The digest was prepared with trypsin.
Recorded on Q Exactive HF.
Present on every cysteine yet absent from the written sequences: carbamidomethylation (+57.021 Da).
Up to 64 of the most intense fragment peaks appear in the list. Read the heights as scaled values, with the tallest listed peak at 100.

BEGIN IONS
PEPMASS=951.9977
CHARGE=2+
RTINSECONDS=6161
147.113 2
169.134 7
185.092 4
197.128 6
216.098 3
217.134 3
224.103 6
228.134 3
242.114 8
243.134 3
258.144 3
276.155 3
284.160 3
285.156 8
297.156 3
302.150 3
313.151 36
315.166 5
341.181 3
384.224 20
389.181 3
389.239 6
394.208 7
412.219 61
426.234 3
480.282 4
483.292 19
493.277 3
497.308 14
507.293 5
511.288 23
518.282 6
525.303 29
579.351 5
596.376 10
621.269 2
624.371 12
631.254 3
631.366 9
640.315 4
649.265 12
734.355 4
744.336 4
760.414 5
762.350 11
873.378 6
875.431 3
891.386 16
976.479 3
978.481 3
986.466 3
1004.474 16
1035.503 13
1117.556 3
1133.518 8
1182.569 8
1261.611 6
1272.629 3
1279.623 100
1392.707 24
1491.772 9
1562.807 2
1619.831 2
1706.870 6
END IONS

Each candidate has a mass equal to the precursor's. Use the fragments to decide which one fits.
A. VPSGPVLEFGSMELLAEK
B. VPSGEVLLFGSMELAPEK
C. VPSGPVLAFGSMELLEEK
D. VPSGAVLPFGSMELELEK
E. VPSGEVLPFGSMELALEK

D

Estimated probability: 99%
Annotated peaks: 147.113: y1+, 169.134: a2+, 185.092: internal-PS, 197.128: b2+, 216.098: internal-SGA, 224.103: internal-PSG-H2O, 228.134: internal-GAV, 242.114: internal-PSG, 243.134: internal-EL, 258.144: y2-H2O+, 276.155: y2+, 284.160: b3+, 302.150: internal-PFG, 313.151: internal-PSGA, 315.166: internal-SGAV, 341.181: b4+, 384.224: a5+, 389.181: internal-PFGS, 389.239: y3+, 394.208: b5-H2O+, 412.219: b5+, 483.292: a6+, 493.277: b6-H2O+, 511.288: b6+, 518.282: y4+, 525.303: internal-PSGAVL, 596.376: a7+, 624.371: b7+, 631.366: y5+, 640.315: y11++, 649.265: internal-PFGSME, 760.414: y6+, 978.481: y8+, 1035.503: y9+, 1182.569: y10+, 1261.611: y11-H2O+, 1272.629: b13+, 1279.623: y11+, 1392.707: y12+, 1491.772: y13+, 1562.807: y14+, 1619.831: y15+, 1706.870: y16+